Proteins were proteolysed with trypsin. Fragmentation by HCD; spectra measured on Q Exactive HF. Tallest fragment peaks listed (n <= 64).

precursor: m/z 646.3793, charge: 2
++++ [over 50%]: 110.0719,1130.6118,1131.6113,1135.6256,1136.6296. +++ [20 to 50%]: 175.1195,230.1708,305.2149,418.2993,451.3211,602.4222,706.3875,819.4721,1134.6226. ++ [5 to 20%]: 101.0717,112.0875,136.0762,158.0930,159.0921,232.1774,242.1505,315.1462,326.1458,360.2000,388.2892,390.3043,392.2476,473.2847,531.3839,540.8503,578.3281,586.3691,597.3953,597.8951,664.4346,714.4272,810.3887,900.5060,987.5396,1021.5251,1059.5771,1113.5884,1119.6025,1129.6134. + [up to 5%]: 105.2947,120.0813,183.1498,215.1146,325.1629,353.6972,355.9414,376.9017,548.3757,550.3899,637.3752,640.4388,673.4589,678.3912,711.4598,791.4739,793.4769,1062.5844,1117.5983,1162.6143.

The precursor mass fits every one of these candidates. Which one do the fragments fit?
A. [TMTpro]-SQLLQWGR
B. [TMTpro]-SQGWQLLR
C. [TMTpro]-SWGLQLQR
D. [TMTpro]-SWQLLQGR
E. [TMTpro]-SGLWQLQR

Chosen: D ([TMTpro]-SWQLLQGR). Matched b and y ions by option: 3 for A, 3 for B, 5 for C, 10 for D and 3 for E.

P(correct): 99%
Ion assignments: 706.3875 (b3), 175.1195 (y1), 305.2149 (intact tag), 819.4721 (b4), 101.0717 (imm Q), 578.3281 (b2), 392.2476 (b1), 158.0930 (y1-NH3), 473.2847 (y4), 159.0921 (imm W), 900.5060 (y7), 714.4272 (y6), 112.0875 (imm R-NH3), 586.3691 (y5), 360.2000 (y3), 678.3912 (a3), 791.4739 (a4), 637.3752 (prec-H2O^2+), 215.1146 (y2-NH3)